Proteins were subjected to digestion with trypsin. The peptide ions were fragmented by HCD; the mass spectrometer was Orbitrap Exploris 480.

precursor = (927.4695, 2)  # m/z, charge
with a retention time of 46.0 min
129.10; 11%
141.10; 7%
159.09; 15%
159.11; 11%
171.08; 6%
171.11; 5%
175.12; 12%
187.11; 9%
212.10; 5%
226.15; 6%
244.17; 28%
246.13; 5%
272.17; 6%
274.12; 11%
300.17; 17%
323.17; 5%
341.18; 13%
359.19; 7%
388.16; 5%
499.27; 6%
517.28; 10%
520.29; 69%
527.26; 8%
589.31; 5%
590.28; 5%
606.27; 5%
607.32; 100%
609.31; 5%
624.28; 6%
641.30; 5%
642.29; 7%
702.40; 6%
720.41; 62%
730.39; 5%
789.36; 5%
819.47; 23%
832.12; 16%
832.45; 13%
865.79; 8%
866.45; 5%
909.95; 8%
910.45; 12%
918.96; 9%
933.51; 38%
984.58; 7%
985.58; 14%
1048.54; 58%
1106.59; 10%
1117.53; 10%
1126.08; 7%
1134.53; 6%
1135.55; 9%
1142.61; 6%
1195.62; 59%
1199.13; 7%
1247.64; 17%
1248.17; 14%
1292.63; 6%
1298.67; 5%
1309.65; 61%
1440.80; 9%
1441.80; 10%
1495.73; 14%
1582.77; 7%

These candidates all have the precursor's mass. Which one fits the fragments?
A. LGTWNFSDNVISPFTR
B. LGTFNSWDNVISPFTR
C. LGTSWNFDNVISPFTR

Answer: C, LGTSWNFDNVISPFTR. b and y ions matched to peaks: 10 for A, 10 for B and 14 for C.

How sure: high, 99%
Fragment assignments: 159.09 = immonium W, 171.11 = b2, 175.12 = y1, 244.17 = a3, 246.13 = internal SW-CO, 274.12 = internal SW, 341.18 = b4-H2O, 359.19 = b4, 388.16 = internal SWN, 520.29 = y4, 527.26 = b5-H2O, 589.31 = y5-H2O, 607.32 = y5, 641.30 = b6-H2O, 642.29 = b6-NH3, 702.40 = y6-H2O, 720.41 = y6, 789.36 = b7-NH3, 819.47 = y7, 933.51 = y8, 1048.54 = y9, 1134.53 = b10, 1195.62 = y10, 1292.63 = y11-NH3, 1309.65 = y11, 1495.73 = y12, 1582.77 = y13